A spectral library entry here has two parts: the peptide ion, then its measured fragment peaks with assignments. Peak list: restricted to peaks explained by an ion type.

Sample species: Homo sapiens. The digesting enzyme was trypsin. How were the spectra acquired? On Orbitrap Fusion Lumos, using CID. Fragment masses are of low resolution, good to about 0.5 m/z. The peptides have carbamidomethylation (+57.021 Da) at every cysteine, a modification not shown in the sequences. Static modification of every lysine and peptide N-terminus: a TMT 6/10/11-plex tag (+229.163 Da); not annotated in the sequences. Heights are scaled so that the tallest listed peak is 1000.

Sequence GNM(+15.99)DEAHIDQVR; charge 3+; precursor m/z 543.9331
863.5/538 = b6,
792.5/418 = b5,
767.4/282 = y6,
728.5/417 = b11 2+,
663.4/543 = b4,
630.4/939 = y5,
614.9/507 = b9 2+,
538.0/982 = precursor-H2O 3+,
500.9/864 = b7 2+,
484.4/1000 = y8 2+,
419.8/743 = y7 2+,
402.3/426 = y3
Assignment confidence: firm, 99%

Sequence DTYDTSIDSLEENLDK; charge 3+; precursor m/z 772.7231
1025.6/198 = b7,
986.4/332 = y15 2+,
976.5/175 = y6,
913.4/456 = b14 2+,
857.2/134 = b13 2+,
847.6/213 = y5,
825.5/136 = b5,
800.3/177 = b12 2+,
735.7/340 = b11 2+,
719.5/150 = y4 iso1,
718.5/285 = y4,
671.2/171 = b10 2+,
614.6/294 = b9 2+,
605.5/285 = b9-H2O 2+,
604.4/235 = y3,
492.3/283 = y2 iso1,
491.3/1000 = y2,
376.3/474 = y1
Assignment confidence: firm, 99%

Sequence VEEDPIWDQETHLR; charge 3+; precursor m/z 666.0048
1084.5/498 = y8,
912.6/1000 = b6,
911.5/152 = b13 2+,
899.7/130 = y7 iso1,
898.6/480 = y7,
799.4/188 = b5,
783.5/140 = y6,
702.4/918 = b4,
655.3/203 = y5,
647.9/985 = y10 2+,
542.8/489 = y8 2+,
526.3/248 = y4,
425.3/111 = y3
Assignment confidence: firm, 99%